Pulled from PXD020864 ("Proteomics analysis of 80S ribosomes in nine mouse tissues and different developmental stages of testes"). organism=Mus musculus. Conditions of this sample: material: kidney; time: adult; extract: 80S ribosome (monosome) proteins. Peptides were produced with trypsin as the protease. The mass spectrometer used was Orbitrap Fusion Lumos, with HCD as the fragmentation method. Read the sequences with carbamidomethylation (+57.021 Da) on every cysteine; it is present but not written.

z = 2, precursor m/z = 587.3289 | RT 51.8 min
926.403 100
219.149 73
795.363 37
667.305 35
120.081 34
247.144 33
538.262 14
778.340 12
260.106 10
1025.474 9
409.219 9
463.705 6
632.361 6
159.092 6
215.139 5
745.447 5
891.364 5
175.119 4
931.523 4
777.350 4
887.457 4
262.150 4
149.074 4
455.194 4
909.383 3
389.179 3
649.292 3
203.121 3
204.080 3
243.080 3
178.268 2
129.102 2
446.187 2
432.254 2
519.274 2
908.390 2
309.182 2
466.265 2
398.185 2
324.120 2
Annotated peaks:
m/z 129.102: y1-H2O
m/z 159.092: immonium W
m/z 215.139: a2
m/z 466.265: y7^2+
m/z 519.274: y4
m/z 632.361: y5
m/z 745.447: y6
m/z 931.523: y7
Best candidate: ELWIIDEKK
Posterior probability: 90%
Runners-up: n/a
Chemical formula: C55H88N12O16
Calculated monoisotopic mass: 1172.6441 Da
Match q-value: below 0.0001
Protein: Electron transfer flavoprotein-ubiquinone oxidoreductase, mitochondrial (Etfdh, Q921G7)
Location: 276-284
Organism: Mus musculus
Measured neutral mass: 1172.643 Da
Order taken from the database: E1-L2, D6-K9
Further peaks fit a co-eluting peptide: FVMQEEFSR, 2+, precursor 586.77. Ions: y1 175.119, b2 247.144, y2 262.150, y3 409.219, y4 538.262, y5 667.305, y6 795.363, y7 926.403, y8 1025.474